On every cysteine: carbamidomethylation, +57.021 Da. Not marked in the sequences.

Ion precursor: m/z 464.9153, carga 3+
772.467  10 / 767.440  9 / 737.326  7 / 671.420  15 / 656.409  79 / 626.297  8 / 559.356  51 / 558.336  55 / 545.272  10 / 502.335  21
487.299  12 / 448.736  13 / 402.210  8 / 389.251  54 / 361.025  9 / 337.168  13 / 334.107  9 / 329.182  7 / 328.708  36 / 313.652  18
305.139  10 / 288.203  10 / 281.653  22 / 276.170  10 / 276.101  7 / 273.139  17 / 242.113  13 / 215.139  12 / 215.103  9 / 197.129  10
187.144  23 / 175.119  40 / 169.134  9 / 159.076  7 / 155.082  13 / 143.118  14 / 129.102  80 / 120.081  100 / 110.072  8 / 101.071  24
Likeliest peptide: FKGEM(ox)QPGITLR (confidence 99%)
Formula: C61H101N17O18S; Calculated monoisotopic mass: 1391.7231 Da; Precursor mass error: +0.7 ppm; Bonds covered: 8 of 11; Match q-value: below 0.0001; From protein: Aconitate hydratase B (acnB, B6EL27); Position in protein: 533-544; Protein's organism: Aliivibrio salmonicida; Precursor neutral mass: 1391.724 Da; Order not fixed by the main ion series: F1-K2, G3-M5
Annotation: 175.119 y1, 288.203 y2, 389.251 y3, 502.335 y4, 559.356 y5, 656.409 y6, 328.708 y6^2, 276.170 b2, 305.139 b5^2, 737.326 b6, 767.440 y7-17, 545.272 b5-64, 155.082 int PG, 187.144 int IT-28, 197.129 int IT-18, 215.139 int IT, 276.101 int M(ox)Q, 334.107 int GEM(ox), 101.071 immonium Q, 120.081 immonium F
Likely interfering peptide: ASTIANVVR (2+), giving 159.076 b2, 487.299 y4, 558.336 y5, 671.420 y6, 772.467 y7

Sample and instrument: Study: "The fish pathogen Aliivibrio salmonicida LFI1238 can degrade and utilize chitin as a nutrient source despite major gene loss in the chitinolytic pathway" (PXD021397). Material from Aliivibrio salmonicida LFI1238 was analysed. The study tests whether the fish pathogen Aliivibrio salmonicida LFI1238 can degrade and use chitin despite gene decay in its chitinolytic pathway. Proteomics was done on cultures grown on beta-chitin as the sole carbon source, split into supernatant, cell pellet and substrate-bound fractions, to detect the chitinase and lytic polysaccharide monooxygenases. The sample: strain: LFI1238; medium: minimal medium with 1% beta-chitin as sole carbon source; time: mid-exponential phase. Digest: trypsin. Fragment spectra were generated by HCD and measured on Q Exactive.